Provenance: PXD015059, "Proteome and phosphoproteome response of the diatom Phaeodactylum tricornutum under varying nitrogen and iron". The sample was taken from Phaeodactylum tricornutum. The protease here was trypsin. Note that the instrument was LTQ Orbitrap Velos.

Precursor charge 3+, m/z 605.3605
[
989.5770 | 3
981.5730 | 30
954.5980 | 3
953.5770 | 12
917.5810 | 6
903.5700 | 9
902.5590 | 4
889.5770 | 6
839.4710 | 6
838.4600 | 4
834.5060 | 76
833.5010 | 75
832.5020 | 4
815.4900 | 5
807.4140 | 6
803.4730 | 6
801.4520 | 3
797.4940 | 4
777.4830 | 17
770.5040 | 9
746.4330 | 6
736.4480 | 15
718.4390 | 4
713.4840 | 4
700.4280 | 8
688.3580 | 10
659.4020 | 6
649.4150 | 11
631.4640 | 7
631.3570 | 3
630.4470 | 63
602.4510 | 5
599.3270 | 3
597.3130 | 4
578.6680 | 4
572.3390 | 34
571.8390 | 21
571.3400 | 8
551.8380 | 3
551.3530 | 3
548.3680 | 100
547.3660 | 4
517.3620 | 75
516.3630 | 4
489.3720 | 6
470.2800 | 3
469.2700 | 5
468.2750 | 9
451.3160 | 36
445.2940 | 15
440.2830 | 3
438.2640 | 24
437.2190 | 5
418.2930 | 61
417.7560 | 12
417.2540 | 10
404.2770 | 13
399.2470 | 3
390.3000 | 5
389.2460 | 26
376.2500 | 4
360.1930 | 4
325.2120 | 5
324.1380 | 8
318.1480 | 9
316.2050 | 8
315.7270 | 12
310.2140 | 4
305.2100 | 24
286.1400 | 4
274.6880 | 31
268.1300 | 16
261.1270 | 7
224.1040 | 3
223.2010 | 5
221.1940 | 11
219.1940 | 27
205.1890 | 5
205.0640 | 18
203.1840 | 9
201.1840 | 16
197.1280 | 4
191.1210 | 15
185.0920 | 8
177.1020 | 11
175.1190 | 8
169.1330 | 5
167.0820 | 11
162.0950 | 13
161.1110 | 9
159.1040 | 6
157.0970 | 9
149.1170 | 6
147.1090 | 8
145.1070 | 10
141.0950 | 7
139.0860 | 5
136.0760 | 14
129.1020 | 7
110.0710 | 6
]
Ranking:
1. (itraq8)-IVIM(ox)GFPSTPK(itraq8)	secure
Modified residues: an iTRAQ 8-plex tag on the N-terminus, oxidation on M4 and an iTRAQ 8-plex tag on K11; Matched intensity: 58%; Cleavages seen: 10 of 10; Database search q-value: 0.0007; Taxon: Phaeodactylum tricornutum; Measured neutral mass: 1813.060 Da; Order taken from the database: none
Explained peaks: 548.37 = y2 | 834.51 = b5 | 517.36 = b2 | 833.50 = y5 | 630.45 = b3 | 418.29 = b1 | 451.32 = y1 | 274.69 = y2(2+) | 981.57 = b6 | 305.21 = cleaved tag | 205.06 = int(M(ox)G) | 777.48 = b4 | 268.13 = int(PST-H2O) | 736.45 = y4 | 953.58 = a6 | 649.42 = y3 | 167.08 = int(PS-H2O) | 417.25 = y5(2+) | 770.50 = b5-CH4SO | 318.15 = int(IM(ox)G) | 157.10 = int(PS-CO) | 316.21 = y3-H2O(2+) | 185.09 = int(PS) | 261.13 = int(IM(ox)) | 489.37 = a2 | 390.30 = a1 | 602.45 = a3 | 815.49 = y5-H2O | 325.21 = y3(2+) | 713.48 = b4-CH4SO | 286.14 = int(PST) | 718.44 = y4-H2O | 360.19 = int(VIM(ox))